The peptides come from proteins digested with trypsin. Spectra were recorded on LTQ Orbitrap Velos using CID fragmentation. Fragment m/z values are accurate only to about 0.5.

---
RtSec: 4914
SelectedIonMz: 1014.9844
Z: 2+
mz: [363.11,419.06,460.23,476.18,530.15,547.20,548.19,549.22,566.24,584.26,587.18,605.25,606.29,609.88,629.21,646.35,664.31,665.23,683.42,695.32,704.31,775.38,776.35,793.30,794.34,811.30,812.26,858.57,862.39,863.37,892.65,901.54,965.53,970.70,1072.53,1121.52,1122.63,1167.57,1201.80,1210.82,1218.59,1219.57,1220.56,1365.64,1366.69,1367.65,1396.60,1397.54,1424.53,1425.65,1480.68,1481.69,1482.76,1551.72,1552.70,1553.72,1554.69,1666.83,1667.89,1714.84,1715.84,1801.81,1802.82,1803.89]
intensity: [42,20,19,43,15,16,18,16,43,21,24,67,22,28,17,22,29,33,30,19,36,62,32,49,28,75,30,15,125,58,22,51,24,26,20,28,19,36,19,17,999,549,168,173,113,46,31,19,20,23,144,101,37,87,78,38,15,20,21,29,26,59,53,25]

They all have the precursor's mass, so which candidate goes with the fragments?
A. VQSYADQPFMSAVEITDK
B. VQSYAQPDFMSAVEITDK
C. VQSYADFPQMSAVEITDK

Answer: C
b and y ions with a match: 21 for A, 18 for B and 24 for C.

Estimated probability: 99%
Peaks accounted for: 363.11 y3, 460.23 b4-H2O, 476.18 y4, 587.18 y5-H2O, 605.25 y5, 606.29 y5 M+1, 609.88 y11^2, 646.35 b6-H2O, 664.31 b6, 683.42 y12^2, 704.31 y6, 775.38 y7, 793.30 b7-H2O, 811.30 b7, 812.26 b7 M+1, 862.39 y8, 863.37 y8 M+1, 901.54 y16^2, 965.53 y17^2, 1121.52 y10, 1122.63 y10 M+1, 1167.57 b10, 1218.59 y11, 1219.57 y11 M+1, 1365.64 y12, 1366.69 y12 M+1, 1396.60 a13, 1424.53 b13, 1480.68 y13, 1481.69 y13 M+1, 1551.72 y14, 1552.70 y14 M+1, 1666.83 b15, 1667.89 b15 M+1, 1714.84 y15, 1715.84 y15 M+1, 1801.81 y16, 1802.82 y16 M+1